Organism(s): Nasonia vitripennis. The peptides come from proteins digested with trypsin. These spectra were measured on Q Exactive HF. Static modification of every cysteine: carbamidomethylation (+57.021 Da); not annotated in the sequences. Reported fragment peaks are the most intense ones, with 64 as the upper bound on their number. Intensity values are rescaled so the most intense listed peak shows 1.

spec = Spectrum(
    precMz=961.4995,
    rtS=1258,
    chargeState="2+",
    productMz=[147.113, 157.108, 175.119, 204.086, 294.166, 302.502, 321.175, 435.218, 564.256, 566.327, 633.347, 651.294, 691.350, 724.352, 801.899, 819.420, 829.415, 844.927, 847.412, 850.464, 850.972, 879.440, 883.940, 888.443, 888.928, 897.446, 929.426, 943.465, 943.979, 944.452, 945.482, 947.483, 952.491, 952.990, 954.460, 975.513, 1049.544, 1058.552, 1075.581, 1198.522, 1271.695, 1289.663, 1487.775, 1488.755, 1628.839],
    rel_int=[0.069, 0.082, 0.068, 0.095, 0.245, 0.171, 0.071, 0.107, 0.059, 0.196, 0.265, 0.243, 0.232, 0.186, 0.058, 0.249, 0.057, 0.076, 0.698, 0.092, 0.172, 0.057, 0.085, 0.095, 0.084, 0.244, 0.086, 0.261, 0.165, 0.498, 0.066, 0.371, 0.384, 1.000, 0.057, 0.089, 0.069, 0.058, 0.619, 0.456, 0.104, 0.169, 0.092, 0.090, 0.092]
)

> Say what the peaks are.
| m/z | ion |
|---|---|
| 147.113 | y1 +K |
| 321.175 | y3 +SS |
| 435.218 | y4 +N |
| 564.256 | y5 +E |
| 651.294 | y6 +S |
| 847.412 | y8 +PV |
| 975.513 | y9 +K |
| 1289.663 | y11 +WQ |
| 1628.839 | y14 +PLE |
| 294.166 | b2 +RH |
| 633.347 | b5 +PLE |
| 819.420 | b6 +W |
| 947.483 | b7 +Q |
| 1075.581 | b8 +K |
| 1271.695 | b10 +PV |
| 1487.775 | b12 +SE |
| 844.927 | b14++ +NS |
| 888.443 | b15++ +S |
| 829.415 | y8-H2O |
| 1058.552 | b8-NH3 |
| 879.440 | b15-H2O++ |
| 952.491 | precursor-H2O++ |
| 952.990 | precursor-NH3++ |

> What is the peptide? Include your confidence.
RHPLEWQKPVSENSSK (confidence 99%)

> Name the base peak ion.
That's precursor-NH3++ at m/z 952.990, in other words the whole peptide after loss of ammonia.

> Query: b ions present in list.
b2, b5, b6, b7, b8, b10, b12, b14 and b15.

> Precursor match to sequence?
With a calculated m/z of 961.4976, the error comes to +2.0 ppm.